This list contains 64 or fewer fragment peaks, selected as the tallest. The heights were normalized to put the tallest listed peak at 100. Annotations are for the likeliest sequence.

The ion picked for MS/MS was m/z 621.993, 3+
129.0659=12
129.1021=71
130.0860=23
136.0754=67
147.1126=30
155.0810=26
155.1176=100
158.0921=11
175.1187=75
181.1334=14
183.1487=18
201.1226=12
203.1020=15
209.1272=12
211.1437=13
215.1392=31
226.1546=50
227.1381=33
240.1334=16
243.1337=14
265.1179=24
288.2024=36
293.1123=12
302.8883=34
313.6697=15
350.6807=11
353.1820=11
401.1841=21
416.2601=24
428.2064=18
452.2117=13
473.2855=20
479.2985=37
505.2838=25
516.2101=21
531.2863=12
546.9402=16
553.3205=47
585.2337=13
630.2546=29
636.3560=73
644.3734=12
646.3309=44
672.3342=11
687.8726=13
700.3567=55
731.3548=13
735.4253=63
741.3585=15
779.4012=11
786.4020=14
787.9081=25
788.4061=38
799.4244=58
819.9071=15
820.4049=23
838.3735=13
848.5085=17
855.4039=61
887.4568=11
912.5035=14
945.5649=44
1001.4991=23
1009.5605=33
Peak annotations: 175.1187 (y1); 288.2024 (y2); 416.2601 (y3); 553.3205 (y4); 700.3567 (y5); 350.6807 (y5^2); 799.4244 (y6); 912.5035 (y7); 1009.5605 (y8); 505.2838 (y8^2); 313.6697 (b6^2); 741.3585 (b7); 855.4039 (b8); 428.2064 (b8^2); 158.0921 (y1-NH3); 636.3560 (y5-CH4SO); 735.4253 (y6-CH4SO); 848.5085 (y7-CH4SO); 945.5649 (y8-CH4SO); 473.2855 (y8-CH4SO^2); 838.3735 (b8-NH3)
First choice: [Acetyl]-KAPGVMDNPLVM[Oxidation]HQLR
Probability correct: 0.95
Mods: acetylation on the N-terminus and oxidation on M12 | Matched intensity: 41% | Taxon: Mus musculus | Precursor neutral mass: 1862.957 Da | Order not shown by the fragments: K1-M6

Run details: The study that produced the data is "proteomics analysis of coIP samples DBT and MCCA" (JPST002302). organism=Mus musculus. Sample conditions: treatment: IgG control pull-down. The protein sample was treated with trypsin for digestion. Instrument: Q Exactive; fragmentation: HCD.